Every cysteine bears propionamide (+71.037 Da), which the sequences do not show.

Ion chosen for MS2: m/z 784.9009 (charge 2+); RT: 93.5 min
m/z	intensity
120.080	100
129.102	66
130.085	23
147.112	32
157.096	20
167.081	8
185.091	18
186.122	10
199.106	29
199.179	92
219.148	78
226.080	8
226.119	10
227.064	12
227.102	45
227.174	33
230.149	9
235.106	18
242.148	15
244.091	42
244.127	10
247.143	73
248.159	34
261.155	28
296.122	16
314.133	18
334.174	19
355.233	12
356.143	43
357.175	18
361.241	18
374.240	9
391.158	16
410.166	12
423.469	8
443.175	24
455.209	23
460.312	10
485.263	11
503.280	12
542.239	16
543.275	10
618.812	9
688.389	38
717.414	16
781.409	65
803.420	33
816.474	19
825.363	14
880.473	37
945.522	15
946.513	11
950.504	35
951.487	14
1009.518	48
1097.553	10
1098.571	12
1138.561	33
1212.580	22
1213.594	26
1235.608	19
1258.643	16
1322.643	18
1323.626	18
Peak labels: {"y1 +K": 147.112, "y2 +T": 248.159, "y3 +L": 361.241, "y4 +V": 460.312, "y7 +SSM[Oxidation]": 781.409, "y8 +V": 880.473, "y9 +E": 1009.518, "y10 +E": 1138.561, "y11 +P": 1235.608, "y12 +S": 1322.643, "b2 +VF": 247.143, "b3 +S": 334.174, "y1-H2O": 129.102, "y1-NH3": 130.085, "y2-H2O": 230.149, "y7-CH4SO": 717.414, "y8-CH4SO": 816.474, "y9-CH4SO": 945.522, "y12-CH4SO": 1258.643, "a2": 219.148, "internal SPE-H2O": 296.122, "internal SPE": 314.133, "internal PEE": 356.143, "internal SPEE": 443.175, "internal PEEV": 455.209, "internal PEEVS": 542.239, "imm F": 120.080}
Top candidate: VFSPEEVSSM[Oxidation]VLTK
Confidence in the match: 0.99
Modified residues: oxidation on M10
Molecular formula: C69H113N15O24S
Precursor mass error: +4.4 ppm
Intensity explained: 54%
Cleavages seen: 10 of 13
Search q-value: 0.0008
Protein match: Heat shock 70 kDa protein cognate 4 (A0A8R2A5A3)
Residues: 114-127
Protein's organism: Acyrthosiphon pisum
Order taken from the database: V1-F2, S8-M10

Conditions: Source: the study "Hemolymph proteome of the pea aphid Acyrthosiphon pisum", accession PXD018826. Sample: Acyrthosiphon pisum. Experimental condition: strain: LL01; material: hemolymph; extract: hemolymph supernatant, 2D gel spot, trypsin digest; fraction: 2D gel spot 7. Digestion protease: trypsin. Data were collected on Q Exactive.